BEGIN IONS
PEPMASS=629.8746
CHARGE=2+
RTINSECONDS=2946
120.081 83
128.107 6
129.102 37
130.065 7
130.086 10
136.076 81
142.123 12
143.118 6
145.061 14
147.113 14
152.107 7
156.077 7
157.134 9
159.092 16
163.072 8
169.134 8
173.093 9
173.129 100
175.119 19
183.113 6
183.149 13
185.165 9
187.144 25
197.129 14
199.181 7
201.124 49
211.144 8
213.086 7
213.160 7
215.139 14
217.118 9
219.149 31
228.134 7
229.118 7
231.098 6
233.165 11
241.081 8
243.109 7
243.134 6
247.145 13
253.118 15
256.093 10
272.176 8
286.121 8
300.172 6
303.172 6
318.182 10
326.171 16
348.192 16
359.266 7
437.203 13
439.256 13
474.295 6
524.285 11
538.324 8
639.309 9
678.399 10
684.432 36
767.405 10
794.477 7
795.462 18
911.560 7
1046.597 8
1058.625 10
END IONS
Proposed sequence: TVFVQPLDLVK
Chance of being right: 99%
Competing matches: none
Mods: none
Formula: C60H99N13O16
Mass error: +1.1 ppm
Explained intensity: 45%
Bond coverage: 6 of 10
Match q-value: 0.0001
Precursor neutral mass: 1257.735 Da
Peptide ends: one end was not made by the enzyme
Order not shown by the fragments: T1-V2, V4-Q5, P6-L7, L9-V10
Fragment ions:
mz,ion
120.081,F immonium
129.102,y1-H2O
130.086,y1-NH3
147.113,y1
173.129,a2
183.113,b2-H2O
201.124,b2
326.171,internal PLD
348.192,b3
359.266,y3
439.256,internal PLDL
474.295,y4
538.324,internal PLDLV
684.432,y6
794.477,y7-H2O
795.462,y7-NH3
911.560,y8
1058.625,y9

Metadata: Material from Mus musculus was analysed. The sample: material: kidney mitochondrial membranes; genotype: Ndufs4 knockout (-/-); health: Leigh syndrome model; time: age 4-5 weeks. The digesting enzyme was trypsin. Data were collected with HCD fragmentation on Q Exactive HF.